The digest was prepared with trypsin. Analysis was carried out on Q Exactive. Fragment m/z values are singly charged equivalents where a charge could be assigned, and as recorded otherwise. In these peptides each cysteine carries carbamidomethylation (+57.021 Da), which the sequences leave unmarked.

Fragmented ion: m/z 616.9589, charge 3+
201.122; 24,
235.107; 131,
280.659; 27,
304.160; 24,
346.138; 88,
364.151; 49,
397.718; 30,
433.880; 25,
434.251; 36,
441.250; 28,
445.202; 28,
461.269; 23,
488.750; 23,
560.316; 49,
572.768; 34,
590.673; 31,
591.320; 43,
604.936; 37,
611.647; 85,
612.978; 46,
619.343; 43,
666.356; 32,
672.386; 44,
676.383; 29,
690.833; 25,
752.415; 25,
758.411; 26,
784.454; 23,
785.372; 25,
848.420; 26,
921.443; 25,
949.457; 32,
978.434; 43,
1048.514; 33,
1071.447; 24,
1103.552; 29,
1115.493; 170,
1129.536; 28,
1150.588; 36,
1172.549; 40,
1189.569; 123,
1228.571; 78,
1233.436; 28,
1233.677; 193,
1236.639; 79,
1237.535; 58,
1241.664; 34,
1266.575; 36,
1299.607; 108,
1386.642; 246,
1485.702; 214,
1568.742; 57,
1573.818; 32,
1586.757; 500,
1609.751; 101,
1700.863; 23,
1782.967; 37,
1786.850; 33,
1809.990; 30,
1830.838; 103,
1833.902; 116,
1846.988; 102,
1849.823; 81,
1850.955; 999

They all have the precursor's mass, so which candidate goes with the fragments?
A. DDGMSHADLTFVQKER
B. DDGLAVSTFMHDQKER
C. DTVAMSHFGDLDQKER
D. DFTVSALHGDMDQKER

Choice D, DFTVSALHGDMDQKER. The b and y ions that match come to 3 for A, 3 for B, 4 for C and 11 for D.

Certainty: confident, 99%
Fragment assignments: a2 = 235.107, y4^2 = 280.659, y2 = 304.160, b3-H2O = 346.138, b3 = 364.151, b4-H2O = 445.202, y4 = 560.316, y14-NH3^2 = 785.372, y8 = 978.434, y9 = 1115.493, y10 = 1228.571, y11 = 1299.607, y12 = 1386.642, y13 = 1485.702, y14-H2O = 1568.742, y14 = 1586.757